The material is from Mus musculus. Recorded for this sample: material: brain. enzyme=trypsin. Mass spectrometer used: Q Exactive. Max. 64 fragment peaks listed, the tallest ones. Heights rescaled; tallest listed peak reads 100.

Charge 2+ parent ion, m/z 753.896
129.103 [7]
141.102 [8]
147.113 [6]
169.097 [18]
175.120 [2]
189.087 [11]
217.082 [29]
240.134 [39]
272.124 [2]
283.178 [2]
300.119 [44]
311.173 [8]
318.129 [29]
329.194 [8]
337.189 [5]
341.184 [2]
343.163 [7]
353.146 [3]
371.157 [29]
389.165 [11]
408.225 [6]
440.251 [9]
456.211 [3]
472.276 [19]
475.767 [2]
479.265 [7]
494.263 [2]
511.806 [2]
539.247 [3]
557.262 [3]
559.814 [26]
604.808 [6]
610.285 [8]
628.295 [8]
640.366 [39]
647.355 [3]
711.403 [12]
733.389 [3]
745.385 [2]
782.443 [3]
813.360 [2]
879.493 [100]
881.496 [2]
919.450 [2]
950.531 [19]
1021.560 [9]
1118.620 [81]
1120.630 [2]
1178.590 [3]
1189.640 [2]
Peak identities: 129.103 y(1)-H2O; 141.102 int AP-CO; 147.113 y(1); 169.097 int AP; 189.087 a(2); 217.082 b(2); 240.134 int APA; 300.119 b(3)-H2O; 311.173 int APAA; 318.129 b(3); 337.189 int PAAP; 341.184 int TAPA; 371.157 b(4)-H2O; 389.165 b(4); 408.225 int PAAPA; 440.251 y(9)++; 472.276 y(4); 475.767 y(10)++; 494.263 int PAPVE; 539.247 b(6)-H2O; 557.262 b(6); 559.814 y(12)++; 610.285 b(7)-H2O; 628.295 b(7); 640.366 y(6); 711.403 y(7); 745.385 prec-NH3++; 782.443 y(8); 879.493 y(9); 950.531 y(10); 1021.560 y(11); 1118.620 y(12)
Top hit: SETAPAAPAAPAPVEK
Assignment confidence: very high
Modifications: none
Formula: C66H107N17O23
Calculated monoisotopic mass: 1505.7726 Da
From protein: Histone H1.3 (H1-3, P43277)